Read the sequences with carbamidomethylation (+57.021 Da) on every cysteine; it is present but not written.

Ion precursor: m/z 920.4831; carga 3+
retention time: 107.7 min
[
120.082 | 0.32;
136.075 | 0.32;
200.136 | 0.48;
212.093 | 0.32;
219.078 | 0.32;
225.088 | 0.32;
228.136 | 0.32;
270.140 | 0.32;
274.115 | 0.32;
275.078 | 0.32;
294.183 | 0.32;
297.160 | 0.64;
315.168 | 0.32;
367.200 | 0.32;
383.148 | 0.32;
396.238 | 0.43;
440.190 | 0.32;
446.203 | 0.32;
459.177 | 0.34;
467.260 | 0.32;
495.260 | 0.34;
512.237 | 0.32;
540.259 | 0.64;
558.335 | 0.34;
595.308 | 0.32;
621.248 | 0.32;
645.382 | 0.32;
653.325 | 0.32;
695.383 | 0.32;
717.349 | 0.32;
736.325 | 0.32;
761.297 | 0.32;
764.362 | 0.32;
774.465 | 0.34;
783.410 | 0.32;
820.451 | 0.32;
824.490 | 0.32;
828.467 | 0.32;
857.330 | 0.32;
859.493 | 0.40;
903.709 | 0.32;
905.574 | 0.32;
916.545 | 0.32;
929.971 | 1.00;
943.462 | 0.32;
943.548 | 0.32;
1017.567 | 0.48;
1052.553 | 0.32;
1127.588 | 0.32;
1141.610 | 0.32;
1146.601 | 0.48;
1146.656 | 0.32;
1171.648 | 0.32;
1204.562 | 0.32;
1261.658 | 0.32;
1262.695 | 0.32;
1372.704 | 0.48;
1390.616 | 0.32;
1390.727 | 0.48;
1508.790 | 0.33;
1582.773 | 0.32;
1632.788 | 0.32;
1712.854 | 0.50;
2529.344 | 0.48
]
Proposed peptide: NLSMMIILPNEIEDETTGLQKLEK
Assignment confidence: strong, 90%
Alternative assignments: none found
Mods: none
Theoretical neutral mass: 2758.4133 Da
Mass error: +5.1 ppm
Explained intensity: 20%
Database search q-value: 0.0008
Residues the ladder does not order: N1-L2, M5-N10, E11-I12, E15-T16, T17-L19, Q20-K24
Fragment matches:
200.136: a2
228.136: b2
297.160: b3-H2O
315.168: b3
446.203: b4
645.382: y5
916.545: y8
1127.588: b10
1146.656: y10
1261.658: y11
1372.704: y12-H2O
1390.727: y12

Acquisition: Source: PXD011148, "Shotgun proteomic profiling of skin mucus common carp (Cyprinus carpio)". Source species: Cyprinus carpio. The protein sample was treated with trypsin for digestion. Instrument used: TripleTOF 5600.